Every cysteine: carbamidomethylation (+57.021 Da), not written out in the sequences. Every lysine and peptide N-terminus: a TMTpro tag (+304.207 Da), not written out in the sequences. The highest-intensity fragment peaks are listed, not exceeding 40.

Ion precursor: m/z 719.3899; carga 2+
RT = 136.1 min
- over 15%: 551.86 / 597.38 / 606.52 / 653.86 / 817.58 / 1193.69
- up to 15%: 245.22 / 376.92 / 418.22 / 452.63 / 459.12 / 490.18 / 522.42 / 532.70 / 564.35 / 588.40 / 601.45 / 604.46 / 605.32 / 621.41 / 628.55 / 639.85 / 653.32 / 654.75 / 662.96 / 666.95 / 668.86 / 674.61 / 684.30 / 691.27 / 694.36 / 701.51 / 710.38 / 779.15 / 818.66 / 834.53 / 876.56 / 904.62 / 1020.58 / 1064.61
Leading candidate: LWNVSCELL (prob. 99%)
Formula: C59[13C]7H105N13[15N]2O18S; Mass error: -0.4 ppm; Bonds covered: 6 of 8; Neutral mass: 1436.765 Da; Residues whose order the peaks leave open: N3-V4
Fragment matches: 245.22 y2, 621.41 y5, 834.53 y7, 1020.58 y8, 604.46 b2, 817.58 b4, 904.62 b5, 1064.61 b6, 1193.69 b7, 701.51 b3-NH3, 876.56 a5, 818.66 b4 isotope

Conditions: The material is from Mus musculus. Experimental condition: material: retina; mixed conditions: nine mouse strains at 4, 12 and 18 months, both sexes, plus pooled carrier channel. Protease: trypsin. Fragmentation: CID; instrument: Orbitrap Eclipse. MS2 resolution: low (0.5 m/z tolerance).